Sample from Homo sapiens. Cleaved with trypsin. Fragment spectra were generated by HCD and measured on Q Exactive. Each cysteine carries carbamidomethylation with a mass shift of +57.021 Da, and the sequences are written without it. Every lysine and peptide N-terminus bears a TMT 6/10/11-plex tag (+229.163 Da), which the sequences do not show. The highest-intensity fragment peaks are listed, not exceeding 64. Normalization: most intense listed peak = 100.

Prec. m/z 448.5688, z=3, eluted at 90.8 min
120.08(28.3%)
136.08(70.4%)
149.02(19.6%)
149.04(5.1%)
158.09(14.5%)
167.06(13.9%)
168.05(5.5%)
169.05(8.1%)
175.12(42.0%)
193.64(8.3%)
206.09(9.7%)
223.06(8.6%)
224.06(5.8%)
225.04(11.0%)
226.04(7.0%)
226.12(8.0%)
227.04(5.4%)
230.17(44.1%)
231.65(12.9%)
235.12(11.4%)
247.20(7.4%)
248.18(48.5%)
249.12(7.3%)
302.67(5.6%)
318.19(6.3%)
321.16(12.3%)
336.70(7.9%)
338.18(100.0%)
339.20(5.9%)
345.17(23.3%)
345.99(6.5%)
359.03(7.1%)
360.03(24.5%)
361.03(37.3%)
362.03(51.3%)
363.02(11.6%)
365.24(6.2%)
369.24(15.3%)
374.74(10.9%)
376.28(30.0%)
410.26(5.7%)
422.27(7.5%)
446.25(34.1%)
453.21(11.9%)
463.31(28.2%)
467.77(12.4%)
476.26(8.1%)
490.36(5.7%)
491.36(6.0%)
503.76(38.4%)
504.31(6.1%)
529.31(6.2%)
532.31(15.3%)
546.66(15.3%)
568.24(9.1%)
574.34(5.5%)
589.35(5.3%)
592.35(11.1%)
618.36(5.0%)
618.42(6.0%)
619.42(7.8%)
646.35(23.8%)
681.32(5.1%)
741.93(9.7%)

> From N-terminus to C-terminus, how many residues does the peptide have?
Peptide length = 8 residues.

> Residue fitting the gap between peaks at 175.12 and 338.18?
Subtraction gives 163.06, which matches the residue mass of tyrosine (Y) (163.06).

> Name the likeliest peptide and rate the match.
RYNLDDYR 99%

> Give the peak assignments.
338.18 = y2; 136.08 = imm Y; 230.17 = cleaved tag; 175.12 = y1; 503.76 = b6++; 446.25 = b5++; 646.35 = b3-NH3; 532.31 = b2-NH3; 158.09 = y1-NH3; 321.16 = y2-NH3; 453.21 = y3; 568.24 = y4; 193.64 = b1++; 681.32 = y5

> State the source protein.
E3 ubiquitin-protein ligase UBR4 (UBR4, Q5T4S7), residues 4319 to 4326.

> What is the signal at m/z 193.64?
The annotation at m/z 193.64 is b1++, which stands for the first residue (R), charge 2+.

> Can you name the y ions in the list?
y1, y2, y3, y4 and y5.

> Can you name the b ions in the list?
b1, b5 and b6.